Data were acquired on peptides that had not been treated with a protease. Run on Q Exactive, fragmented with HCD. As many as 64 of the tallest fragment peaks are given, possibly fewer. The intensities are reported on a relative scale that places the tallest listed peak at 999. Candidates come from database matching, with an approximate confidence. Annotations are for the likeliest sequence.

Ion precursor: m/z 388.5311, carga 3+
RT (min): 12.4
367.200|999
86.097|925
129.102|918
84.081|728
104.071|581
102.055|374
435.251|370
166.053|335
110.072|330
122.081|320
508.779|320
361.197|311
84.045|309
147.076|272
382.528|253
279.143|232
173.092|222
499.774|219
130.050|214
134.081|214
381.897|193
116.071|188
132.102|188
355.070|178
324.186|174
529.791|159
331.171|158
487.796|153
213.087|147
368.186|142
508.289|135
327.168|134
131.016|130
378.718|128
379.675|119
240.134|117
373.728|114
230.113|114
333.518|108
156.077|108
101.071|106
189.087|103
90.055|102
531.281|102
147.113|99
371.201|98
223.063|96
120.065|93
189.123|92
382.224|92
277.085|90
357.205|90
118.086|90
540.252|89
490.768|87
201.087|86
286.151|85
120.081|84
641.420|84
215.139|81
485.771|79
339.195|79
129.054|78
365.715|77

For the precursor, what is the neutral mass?
Taking the proton mass 1.00728 off the m/z and then multiplying by 3 gives 1162.571 Da.

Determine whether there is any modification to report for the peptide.
Yep: oxidation on M9.

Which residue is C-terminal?
The residue is methionine (M).

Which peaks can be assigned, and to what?
166.053 is y1, 286.151 is b2, 279.143 is b4(2+), 371.201 is b6(2+), 435.251 is b7(2+), 499.774 is b8(2+), 277.085 is y2-H2O, 540.252 is b4-NH3, 327.168 is b5-NH3(2+), 490.768 is b8-H2O(2+), 367.200 is p-CH4SO(3+), 382.528 is p-H2O(3+), 84.045 is Imm-E-H2O, 84.081 is Imm-K-NH3, 86.097 is Imm-L/I, 102.055 is Imm-E

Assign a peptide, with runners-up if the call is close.
1) RERDIAKEM[Oxidation] - 0.99

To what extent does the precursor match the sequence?
From the calculated m/z, 388.5328, an error of -4.3 ppm follows.

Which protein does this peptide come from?
THO complex subunit 2 (THOC2, Q8NI27), residues 1365 to 1373.

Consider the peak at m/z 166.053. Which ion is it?
The ion observed at m/z 166.053 is y1. It represents the last residue (M), charge 1+.